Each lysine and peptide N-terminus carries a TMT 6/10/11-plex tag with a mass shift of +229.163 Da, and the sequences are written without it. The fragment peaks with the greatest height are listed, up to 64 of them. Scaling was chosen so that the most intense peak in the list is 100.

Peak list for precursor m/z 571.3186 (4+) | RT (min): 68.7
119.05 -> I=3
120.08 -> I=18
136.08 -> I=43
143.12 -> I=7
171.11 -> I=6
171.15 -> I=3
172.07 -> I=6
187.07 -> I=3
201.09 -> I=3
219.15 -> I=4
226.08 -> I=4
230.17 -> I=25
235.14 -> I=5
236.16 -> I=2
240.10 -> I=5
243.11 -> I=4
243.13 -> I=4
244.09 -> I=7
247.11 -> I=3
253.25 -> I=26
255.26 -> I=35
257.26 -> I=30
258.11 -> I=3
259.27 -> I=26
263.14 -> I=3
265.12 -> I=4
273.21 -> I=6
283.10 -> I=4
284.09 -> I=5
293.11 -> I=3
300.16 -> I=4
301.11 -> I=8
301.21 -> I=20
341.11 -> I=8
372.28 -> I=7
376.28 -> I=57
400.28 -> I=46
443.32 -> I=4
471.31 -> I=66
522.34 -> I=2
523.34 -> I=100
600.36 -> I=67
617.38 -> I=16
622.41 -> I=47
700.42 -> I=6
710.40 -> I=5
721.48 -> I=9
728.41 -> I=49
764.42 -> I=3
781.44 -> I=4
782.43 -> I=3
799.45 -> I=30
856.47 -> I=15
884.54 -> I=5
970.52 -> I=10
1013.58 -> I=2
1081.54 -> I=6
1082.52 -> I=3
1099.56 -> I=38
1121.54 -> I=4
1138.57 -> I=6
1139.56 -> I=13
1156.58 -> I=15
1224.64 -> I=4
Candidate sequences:
1) AVAEQAGNEGLEYVVFK	99%
PTMs: only the fixed ones
Elemental formula: C98[13C]8H166N22[15N]2O31
Precursor error: +4.1 ppm
Intensity explained: 82%
Backbone bonds with an ion: 16 of 16
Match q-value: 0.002
Measured neutral mass: 2281.245 Da
Cleavage: one end was not made by the enzyme
Order not shown by the fragments: none
Ions assigned:
120.08 imm(F)
136.08 imm(Y)
143.12 internal-VA-CO
171.11 internal-VA
172.07 internal-GN
187.07 internal-EG
201.09 internal-AE
226.08 internal-NE-H2O
230.17 whole tag
235.14 internal-YV-CO
240.10 internal-EQ-H2O
243.11 internal-AGN
243.13 internal-LE
244.09 internal-NE
258.11 internal-EQ
263.14 internal-YV
265.12 internal-EY-CO
273.21 a(1)+
283.10 internal-GNE-H2O
293.11 internal-EY
300.16 internal-VAE
301.11 internal-GNE
301.21 b(1)+
372.28 a(2)+
376.28 y(1)+
400.28 b(2)+
443.32 a(3)+
471.31 b(3)+
523.34 y(2)+
600.36 b(4)+
622.41 y(3)+
700.42 a(5)+
710.40 b(5)-H2O+
721.48 y(4)+
728.41 b(5)+
781.44 b(6)-H2O+
782.43 b(6)-NH3+
799.45 b(6)+
856.47 b(7)+
884.54 y(5)+
970.52 b(8)+
1013.58 y(6)+
1082.52 b(9)-NH3+
1099.56 b(9)+
1138.57 b(10)-H2O+
1139.56 b(10)-NH3+
1156.58 b(10)+

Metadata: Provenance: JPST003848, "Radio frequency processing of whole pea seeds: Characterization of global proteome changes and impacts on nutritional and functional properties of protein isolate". Sample origin: Lathyrus oleraceus subsp. oleraceus. Protease for the digest: trypsin. Instrument = Q Exactive.